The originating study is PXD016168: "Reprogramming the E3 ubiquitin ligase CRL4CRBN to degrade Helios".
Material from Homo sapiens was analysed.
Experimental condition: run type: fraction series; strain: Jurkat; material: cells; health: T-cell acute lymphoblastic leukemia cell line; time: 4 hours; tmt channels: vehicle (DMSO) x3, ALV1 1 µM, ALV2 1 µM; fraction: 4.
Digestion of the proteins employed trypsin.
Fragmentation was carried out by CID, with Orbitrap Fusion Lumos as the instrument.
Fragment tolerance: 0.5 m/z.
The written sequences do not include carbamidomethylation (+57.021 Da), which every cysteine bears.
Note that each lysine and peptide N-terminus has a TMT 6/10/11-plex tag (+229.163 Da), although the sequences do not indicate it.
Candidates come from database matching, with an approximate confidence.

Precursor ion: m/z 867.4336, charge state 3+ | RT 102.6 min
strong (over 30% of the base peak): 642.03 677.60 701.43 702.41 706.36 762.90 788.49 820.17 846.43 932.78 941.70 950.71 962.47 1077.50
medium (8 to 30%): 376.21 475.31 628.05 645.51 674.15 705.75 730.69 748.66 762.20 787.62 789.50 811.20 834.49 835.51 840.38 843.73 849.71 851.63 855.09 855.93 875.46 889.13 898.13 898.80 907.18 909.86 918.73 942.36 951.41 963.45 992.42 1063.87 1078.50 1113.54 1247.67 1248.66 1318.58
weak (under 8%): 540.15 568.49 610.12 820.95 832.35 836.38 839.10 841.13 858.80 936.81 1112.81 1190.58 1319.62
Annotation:
y1 +K: 376.21
y2 +V: 475.31
y4 +PE: 701.43
y5 +S: 788.49
y6 +S: 875.46
y7 +S: 962.47
y8 +D: 1077.50
y9 +I: 1190.58
y10 +G: 1247.67
y11 +A: 1318.58
y15++: 841.13
b9++: 568.49
b10++ +F: 642.03
b11++ +A: 677.60
b12++ +G: 705.75
b14++ +ID: 820.17
b16++ +SS: 907.18
b17++ +S: 950.71
b19++ +PE: 1063.87
b16-H2O++: 898.13
b17-H2O++: 941.70
y13++ or b13++: 762.20
y4 isotope: 702.41
y5 isotope: 789.50
y7 isotope: 963.45
y10 isotope: 1248.66
y11 isotope: 1319.62
Peptide candidates:
* FAM(ox)MHGGTGFAGIDSSSPEVK (prob. 55%)
* FAMM(ox)HGGTGFAGIDSSSPEVK (prob. 45%)
Positional isomers that this scan does not fully resolve.
Organism: Homo sapiens